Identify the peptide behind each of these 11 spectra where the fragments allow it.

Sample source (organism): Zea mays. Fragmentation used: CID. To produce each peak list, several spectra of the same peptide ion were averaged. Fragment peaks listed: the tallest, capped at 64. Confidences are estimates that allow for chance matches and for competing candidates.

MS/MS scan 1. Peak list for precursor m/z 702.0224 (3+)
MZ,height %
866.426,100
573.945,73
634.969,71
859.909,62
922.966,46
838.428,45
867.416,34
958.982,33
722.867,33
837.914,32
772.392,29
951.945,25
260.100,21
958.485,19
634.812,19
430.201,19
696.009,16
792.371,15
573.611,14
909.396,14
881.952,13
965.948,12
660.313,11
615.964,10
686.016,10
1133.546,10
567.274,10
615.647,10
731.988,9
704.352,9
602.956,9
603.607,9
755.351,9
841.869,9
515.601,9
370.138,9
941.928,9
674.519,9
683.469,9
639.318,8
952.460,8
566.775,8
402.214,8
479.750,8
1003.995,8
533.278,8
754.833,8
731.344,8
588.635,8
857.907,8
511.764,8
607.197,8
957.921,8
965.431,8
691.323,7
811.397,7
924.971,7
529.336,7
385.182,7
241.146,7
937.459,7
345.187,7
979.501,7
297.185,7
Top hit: GMALGMVAQLPDKDQTSVSR
Probability: 90%
Cleavages seen: 9 of 19 | Order taken from the database: G1-M2, Q9-L10, P11-K13, D14-R20
Fragment annotation:
m/z 260.100: b3
m/z 402.214: a5
m/z 430.201: b5
m/z 566.775: y10++
m/z 567.274: y10++ isotope
m/z 615.647: y17+++
m/z 639.318: y18+++
m/z 660.313: b7
m/z 696.009: prec-H2O+++
m/z 722.867: y13++
m/z 731.344: b8
m/z 772.392: y14++
m/z 792.371: y7
m/z 837.914: y15++
m/z 838.428: y15++ isotope
m/z 857.907: y16-NH3++
m/z 866.426: y16++
m/z 922.966: y17++
m/z 958.485: y18++
m/z 958.982: y18++ isotope

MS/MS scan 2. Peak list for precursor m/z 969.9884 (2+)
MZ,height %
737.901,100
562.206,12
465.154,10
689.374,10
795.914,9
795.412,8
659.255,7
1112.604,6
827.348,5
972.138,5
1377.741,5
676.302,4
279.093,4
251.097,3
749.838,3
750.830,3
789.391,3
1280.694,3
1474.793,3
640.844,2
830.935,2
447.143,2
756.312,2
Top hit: DYADPPPAPLIDIDELGK
Probability: 90%
Cleavages seen: 8 of 17 | Order taken from the database: D1-Y2, P9-I11, D12-K18
Fragment annotation:
m/z 251.097: a2
m/z 279.093: b2
m/z 447.143: b4-H2O
m/z 465.154: b4
m/z 562.206: b5
m/z 640.844: y12++
m/z 659.255: b6
m/z 689.374: y13++
m/z 737.901: y14++
m/z 756.312: b7
m/z 789.391: y7
m/z 795.412: y15++
m/z 795.914: y15++ isotope
m/z 827.348: b8
m/z 830.935: y16++
m/z 1112.604: y10
m/z 1280.694: y12
m/z 1377.741: y13
m/z 1474.793: y14

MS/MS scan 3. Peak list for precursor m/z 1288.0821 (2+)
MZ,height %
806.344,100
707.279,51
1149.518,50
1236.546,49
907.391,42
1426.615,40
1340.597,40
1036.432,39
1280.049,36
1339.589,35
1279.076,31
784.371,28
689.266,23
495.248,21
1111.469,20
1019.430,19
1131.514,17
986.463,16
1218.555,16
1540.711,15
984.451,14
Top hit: EVYEGEVTELSPEEAESTTGGYAK
Probability: 90%
Cleavages seen: 9 of 23 | Order taken from the database: E1-E6, P12-E14, A15-E16, S17-T19, G20-K24
Fragment annotation:
m/z 495.248: y5
m/z 689.266: b6-H2O
m/z 707.279: b6
m/z 784.371: y8
m/z 806.344: b7
m/z 907.391: b8
m/z 984.451: y10
m/z 1036.432: b9
m/z 1131.514: b10-H2O
m/z 1149.518: b10
m/z 1236.546: b11
m/z 1339.589: y13
m/z 1340.597: y13 isotope
m/z 1426.615: y14

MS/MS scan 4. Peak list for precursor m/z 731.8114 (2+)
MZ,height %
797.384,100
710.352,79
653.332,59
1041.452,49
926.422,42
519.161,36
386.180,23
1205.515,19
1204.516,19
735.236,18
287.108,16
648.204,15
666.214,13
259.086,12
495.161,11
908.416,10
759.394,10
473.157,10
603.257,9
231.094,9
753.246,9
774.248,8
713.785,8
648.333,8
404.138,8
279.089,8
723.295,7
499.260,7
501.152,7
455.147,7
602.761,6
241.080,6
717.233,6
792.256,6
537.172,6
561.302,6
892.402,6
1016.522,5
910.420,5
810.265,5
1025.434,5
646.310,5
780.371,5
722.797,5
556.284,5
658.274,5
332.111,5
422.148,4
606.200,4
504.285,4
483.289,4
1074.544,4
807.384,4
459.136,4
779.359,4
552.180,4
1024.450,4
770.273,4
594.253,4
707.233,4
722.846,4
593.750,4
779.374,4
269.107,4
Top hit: EEYDESGPGIVHM
Probability: 99%
Cleavages seen: 10 of 12 | Order taken from the database: H12-M13
Fragment annotation:
m/z 231.094: a2
m/z 241.080: b2-H2O
m/z 259.086: b2
m/z 269.107: y2-H2O
m/z 279.089: internal YD
m/z 287.108: y2
m/z 386.180: y3
m/z 404.138: b3-H2O
m/z 422.148: b3
m/z 495.161: internal YDES
m/z 499.260: y4
m/z 504.285: internal PGIVH
m/z 519.161: b4-H2O
m/z 537.172: b4
m/z 556.284: y5
m/z 593.750: y11-H2O++
m/z 594.253: y11-H2O++ isotope
m/z 602.761: y11++
m/z 603.257: y11++ isotope
m/z 648.204: b5-H2O
m/z 653.332: y6
m/z 658.274: y12-H2O++
m/z 666.214: b5
m/z 710.352: y7
m/z 722.797: prec-H2O++
m/z 723.295: prec-NH3++
m/z 735.236: b6-H2O
m/z 753.246: b6
m/z 779.374: y8-H2O
m/z 792.256: b7-H2O
m/z 797.384: y8
m/z 810.265: b7
m/z 908.416: y9-H2O
m/z 926.422: y9
m/z 1041.452: y10
m/z 1204.516: y11
m/z 1205.515: y11 isotope

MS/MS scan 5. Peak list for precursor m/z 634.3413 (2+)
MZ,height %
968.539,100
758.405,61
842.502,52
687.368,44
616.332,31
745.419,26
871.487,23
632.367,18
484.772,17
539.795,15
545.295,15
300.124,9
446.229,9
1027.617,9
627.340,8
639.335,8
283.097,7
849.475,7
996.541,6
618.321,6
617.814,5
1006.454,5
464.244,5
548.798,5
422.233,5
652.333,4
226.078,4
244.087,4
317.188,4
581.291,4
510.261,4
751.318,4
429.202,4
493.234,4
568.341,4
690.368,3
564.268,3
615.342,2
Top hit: GNQPIAAAVEAAR
Probability: 99%
Cleavages seen: 9 of 12 | Order taken from the database: G1-N2, A11-R13
Fragment annotation:
m/z 283.097: b3-NH3
m/z 300.124: b3
m/z 317.188: y3
m/z 429.202: y4-NH3
m/z 446.229: y4
m/z 484.772: y10++
m/z 493.234: b5-NH3
m/z 510.261: b5
m/z 539.795: y11-H2O++
m/z 545.295: y5
m/z 548.798: y11++
m/z 564.268: b6-NH3
m/z 581.291: b6
m/z 616.332: y6
m/z 652.333: b7
m/z 687.368: y7
m/z 758.405: y8
m/z 871.487: y9
m/z 968.539: y10

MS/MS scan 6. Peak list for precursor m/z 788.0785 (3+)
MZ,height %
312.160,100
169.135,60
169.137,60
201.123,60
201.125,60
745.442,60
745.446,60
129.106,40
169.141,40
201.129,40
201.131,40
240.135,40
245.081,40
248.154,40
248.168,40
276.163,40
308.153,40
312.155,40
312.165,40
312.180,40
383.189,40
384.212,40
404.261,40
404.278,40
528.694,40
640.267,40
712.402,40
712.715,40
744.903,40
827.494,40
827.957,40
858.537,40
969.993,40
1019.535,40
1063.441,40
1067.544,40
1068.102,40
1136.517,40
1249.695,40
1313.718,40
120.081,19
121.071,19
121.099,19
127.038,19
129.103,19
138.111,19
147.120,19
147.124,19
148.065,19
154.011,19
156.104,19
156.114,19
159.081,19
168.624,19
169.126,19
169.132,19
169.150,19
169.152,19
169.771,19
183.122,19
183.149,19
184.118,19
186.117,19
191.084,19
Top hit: EVPVDAVFQKDEM(ox)IDIIGVTK
Probability: 90%
Cleavages seen: 5 of 20 | Order taken from the database: E1-V2, P3-M13, D15-I17, G18-V19, T20-K21
Fragment annotation:
m/z 120.081: imm(F)
m/z 129.103: y1-H2O
m/z 201.123: a2
m/z 248.154: y2
m/z 308.153: b3-H2O
m/z 404.261: y4
m/z 744.903: y13-NH3++
m/z 745.446: y7
m/z 858.537: y8
m/z 1067.544: y19++
m/z 1313.718: y12-CH4SO

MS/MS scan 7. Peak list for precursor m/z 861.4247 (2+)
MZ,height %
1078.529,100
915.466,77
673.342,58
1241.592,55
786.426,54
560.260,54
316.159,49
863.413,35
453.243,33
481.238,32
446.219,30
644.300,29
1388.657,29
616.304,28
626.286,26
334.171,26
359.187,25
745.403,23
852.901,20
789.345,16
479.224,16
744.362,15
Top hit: FSVFYYEILNSPDK
Probability: 99%
Cleavages seen: 10 of 13 | Order taken from the database: F1-S2, P12-K14
Fragment annotation:
m/z 316.159: b3-H2O
m/z 334.171: b3
m/z 359.187: y3
m/z 446.219: y4
m/z 453.243: a4
m/z 481.238: b4
m/z 560.260: y5
m/z 616.304: a5
m/z 626.286: b5-H2O
m/z 644.300: b5
m/z 673.342: y6
m/z 744.362: y12++
m/z 786.426: y7
m/z 789.345: b6-H2O
m/z 852.901: prec-NH3++
m/z 915.466: y8
m/z 1078.529: y9
m/z 1241.592: y10
m/z 1388.657: y11

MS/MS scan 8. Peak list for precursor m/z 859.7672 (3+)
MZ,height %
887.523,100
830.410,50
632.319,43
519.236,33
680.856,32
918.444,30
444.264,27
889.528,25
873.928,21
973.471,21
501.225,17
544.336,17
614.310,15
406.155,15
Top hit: EEFLIQASPSDPDNFPFVLLGNK
Probability: 90%
Cleavages seen: 8 of 22 | Order taken from the database: E1-F3, Q6-A7, P9-D11, P12-F15, P16-V18, L19-K23
Fragment annotation:
m/z 406.155: b3
m/z 444.264: y8++
m/z 501.225: b4-H2O
m/z 519.236: b4
m/z 544.336: y5
m/z 614.310: b5-H2O
m/z 632.319: b5
m/z 680.856: y12++
m/z 830.410: y15++
m/z 873.928: y16++
m/z 887.523: y8
m/z 918.444: b8
m/z 973.471: y18++

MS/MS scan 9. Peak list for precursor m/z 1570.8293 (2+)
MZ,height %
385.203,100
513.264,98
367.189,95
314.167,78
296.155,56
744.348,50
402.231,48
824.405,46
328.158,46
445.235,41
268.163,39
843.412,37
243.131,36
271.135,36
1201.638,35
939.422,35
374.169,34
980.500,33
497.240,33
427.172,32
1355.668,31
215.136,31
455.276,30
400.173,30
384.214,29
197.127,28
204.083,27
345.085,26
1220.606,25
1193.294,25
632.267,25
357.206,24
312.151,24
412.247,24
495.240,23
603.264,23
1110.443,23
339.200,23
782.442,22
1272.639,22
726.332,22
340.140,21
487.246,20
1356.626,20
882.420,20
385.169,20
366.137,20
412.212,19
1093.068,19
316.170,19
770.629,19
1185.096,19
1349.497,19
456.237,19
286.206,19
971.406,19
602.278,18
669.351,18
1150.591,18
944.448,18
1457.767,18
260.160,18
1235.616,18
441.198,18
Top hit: ELAAQPDVDGFLVGGASLKPEFIDIINAAAV
Probability: 90%
Cleavages seen: 10 of 30 | Order taken from the database: E1-L2, P6-V8, G10-V13, G14-D24, N27-A28, A29-V31
Fragment annotation:
m/z 215.136: a2
m/z 243.131: b2
m/z 260.160: y3
m/z 271.135: internal AAQ
m/z 296.155: b3-H2O
m/z 312.151: internal PDV
m/z 314.167: b3
m/z 328.158: internal NAAA
m/z 357.206: a4
m/z 367.189: b4-H2O
m/z 374.169: internal PEF
m/z 384.214: internal LAAQ
m/z 385.203: b4
m/z 412.247: internal IINA
m/z 427.172: internal PDVD
m/z 445.235: y5
m/z 455.276: internal IDII
m/z 456.237: internal DIIN
m/z 487.246: internal PEFI
m/z 513.264: b5
m/z 602.278: internal PEFID
m/z 824.405: b8
m/z 939.422: b9
m/z 1150.591: y23-NH3++
m/z 1235.616: b24++
m/z 1355.668: b13

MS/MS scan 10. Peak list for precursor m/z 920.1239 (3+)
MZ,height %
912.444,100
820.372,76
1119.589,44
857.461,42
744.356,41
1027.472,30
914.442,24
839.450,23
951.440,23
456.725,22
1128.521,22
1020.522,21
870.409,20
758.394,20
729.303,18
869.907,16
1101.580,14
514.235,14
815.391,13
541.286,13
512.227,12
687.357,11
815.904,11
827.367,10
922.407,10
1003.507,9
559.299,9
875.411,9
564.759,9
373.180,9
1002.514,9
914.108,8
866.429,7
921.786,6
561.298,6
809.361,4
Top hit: GSITSIQAVYVPADDLTDPAPATTFAH
Probability: 90%
Cleavages seen: 11 of 26 | Order taken from the database: G1-I6, P12-L16, P21-H27
Fragment annotation:
m/z 456.725: y9++
m/z 512.227: internal PADDL
m/z 514.235: y10++
m/z 541.286: b6-H2O
m/z 559.299: b6
m/z 564.759: y11++
m/z 687.357: b7
m/z 744.356: y7
m/z 758.394: b8
m/z 815.391: y8
m/z 820.372: y16++
m/z 839.450: b9-H2O
m/z 857.461: b9
m/z 869.907: y17++
m/z 870.409: y17++ isotope
m/z 912.444: y9
m/z 914.108: prec-H2O+++
m/z 914.442: prec-NH3+++
m/z 951.440: y18++
m/z 1002.514: b10-H2O
m/z 1003.507: b10-NH3
m/z 1020.522: b10
m/z 1027.472: y10
m/z 1101.580: b11-H2O
m/z 1119.589: b11
m/z 1128.521: y11

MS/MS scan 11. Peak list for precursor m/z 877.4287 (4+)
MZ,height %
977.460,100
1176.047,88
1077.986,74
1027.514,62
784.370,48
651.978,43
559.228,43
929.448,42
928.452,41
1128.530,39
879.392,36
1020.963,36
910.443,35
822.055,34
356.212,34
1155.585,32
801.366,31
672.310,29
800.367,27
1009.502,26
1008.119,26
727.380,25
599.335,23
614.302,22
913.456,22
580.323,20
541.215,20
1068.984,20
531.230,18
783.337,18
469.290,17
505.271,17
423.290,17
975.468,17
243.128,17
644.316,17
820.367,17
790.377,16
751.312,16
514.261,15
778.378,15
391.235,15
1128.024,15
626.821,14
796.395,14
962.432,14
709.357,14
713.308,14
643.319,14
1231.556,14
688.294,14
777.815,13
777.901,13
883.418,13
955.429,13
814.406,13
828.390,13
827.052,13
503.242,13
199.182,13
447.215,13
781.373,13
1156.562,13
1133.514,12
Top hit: EILIEESNVQ(deam)PVNSPVTVC(cam)GDIHGQFHDLMK
Probability: 75%
Other possibilities: EILIEESNVQPVN(deam)SPVTVC(cam)GDIHGQFHDLMK - 20%
The peaks do not settle the modification site.
Fragment annotation for the first candidate:
m/z 243.128: b2
m/z 356.212: b3
m/z 391.235: y3
m/z 469.290: b4
m/z 580.323: b5-H2O
m/z 643.319: y5
m/z 651.978: y17+++
m/z 709.357: b6-H2O
m/z 727.380: b6
m/z 784.370: y21+++
m/z 790.377: y6
m/z 796.395: b7-H2O
m/z 814.406: b7
m/z 820.367: y14-NH3++
m/z 879.392: y15++
m/z 910.443: b8-H2O
m/z 928.452: b8
m/z 929.448: b8 isotope
m/z 975.468: y8
m/z 977.460: y17++
m/z 1009.502: b9-H2O
m/z 1020.963: y18++
m/z 1027.514: b9
m/z 1068.984: y19-H2O++
m/z 1077.986: y19++
m/z 1156.562: b10
m/z 1176.047: y21++
m/z 1231.556: y22-H2O++